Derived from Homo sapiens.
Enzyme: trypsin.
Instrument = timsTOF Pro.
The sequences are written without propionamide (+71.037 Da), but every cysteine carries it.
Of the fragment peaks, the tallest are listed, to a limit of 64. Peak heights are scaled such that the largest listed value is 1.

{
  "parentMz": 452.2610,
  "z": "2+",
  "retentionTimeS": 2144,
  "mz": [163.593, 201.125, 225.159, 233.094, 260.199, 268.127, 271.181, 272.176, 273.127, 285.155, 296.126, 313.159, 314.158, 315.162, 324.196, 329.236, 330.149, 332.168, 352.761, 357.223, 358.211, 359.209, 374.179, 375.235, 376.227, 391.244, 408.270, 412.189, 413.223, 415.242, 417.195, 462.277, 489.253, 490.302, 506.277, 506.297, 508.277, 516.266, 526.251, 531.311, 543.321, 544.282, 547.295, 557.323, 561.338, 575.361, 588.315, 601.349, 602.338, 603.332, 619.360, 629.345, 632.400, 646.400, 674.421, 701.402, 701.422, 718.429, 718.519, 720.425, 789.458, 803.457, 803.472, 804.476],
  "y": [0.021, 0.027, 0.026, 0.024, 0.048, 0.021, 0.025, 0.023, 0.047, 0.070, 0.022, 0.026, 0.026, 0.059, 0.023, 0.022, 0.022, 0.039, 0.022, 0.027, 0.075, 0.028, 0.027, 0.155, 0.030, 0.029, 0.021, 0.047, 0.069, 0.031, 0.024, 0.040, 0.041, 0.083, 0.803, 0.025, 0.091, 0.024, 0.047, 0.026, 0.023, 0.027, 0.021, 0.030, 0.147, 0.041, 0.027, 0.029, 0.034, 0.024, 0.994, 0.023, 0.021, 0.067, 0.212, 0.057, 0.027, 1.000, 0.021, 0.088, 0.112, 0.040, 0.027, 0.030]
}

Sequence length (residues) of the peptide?
Its length is 8 residues.

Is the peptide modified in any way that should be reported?
No reportable modification.

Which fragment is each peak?
int SI = 201.125, b3-NH3 = 268.127, b3 = 285.155, y3-H2O = 357.223, y3-NH3 = 358.211, y3 = 375.235, y4-NH3 = 489.253, y4 = 506.277, y5-H2O = 601.349, y5-NH3 = 602.338, y5 = 619.360, y6-NH3 = 701.402, y6 = 718.429

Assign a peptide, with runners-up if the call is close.
GQVIMSIR
Probability correct: 0.99

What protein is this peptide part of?
Ribosomal protein uL16-like (RPL10L, Q96L21), residues 132 to 139; number of other genes with the same peptide: 1.

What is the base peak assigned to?
Ion: y6. m/z: 718.429. Corresponds to the last 6 residues (VIMSIR), charge 1+.

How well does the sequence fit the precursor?
Computed m/z 452.2577, giving +7.4 ppm error.

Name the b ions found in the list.
b3.